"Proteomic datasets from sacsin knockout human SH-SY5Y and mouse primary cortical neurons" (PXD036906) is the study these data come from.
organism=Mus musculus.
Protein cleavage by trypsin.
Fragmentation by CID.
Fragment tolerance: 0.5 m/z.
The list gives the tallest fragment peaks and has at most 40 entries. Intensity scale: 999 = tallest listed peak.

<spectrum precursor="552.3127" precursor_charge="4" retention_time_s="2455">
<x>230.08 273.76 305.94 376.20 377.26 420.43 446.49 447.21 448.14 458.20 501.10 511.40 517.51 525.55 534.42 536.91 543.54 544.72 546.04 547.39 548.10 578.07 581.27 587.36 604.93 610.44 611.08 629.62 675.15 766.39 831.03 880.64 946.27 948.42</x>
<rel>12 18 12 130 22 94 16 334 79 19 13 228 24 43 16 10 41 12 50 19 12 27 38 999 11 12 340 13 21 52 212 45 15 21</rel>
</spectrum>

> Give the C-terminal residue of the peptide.
Lysine, K.

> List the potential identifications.
(tmt)-RK(tmt)GDEVDGTDEVAK(tmt)
Probability correct: 99%

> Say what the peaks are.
{"y1": 376.20, "y1 M+1": 377.26, "b7^3": 420.43, "y2": 447.21, "y2 M+1": 448.14, "b10^3": 511.40, "b12^3": 587.36, "b13^3": 611.08, "b10^2": 766.39, "b11^2": 831.03, "b12^2": 880.64, "y7": 948.42}

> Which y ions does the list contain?
y1, y2 and y7.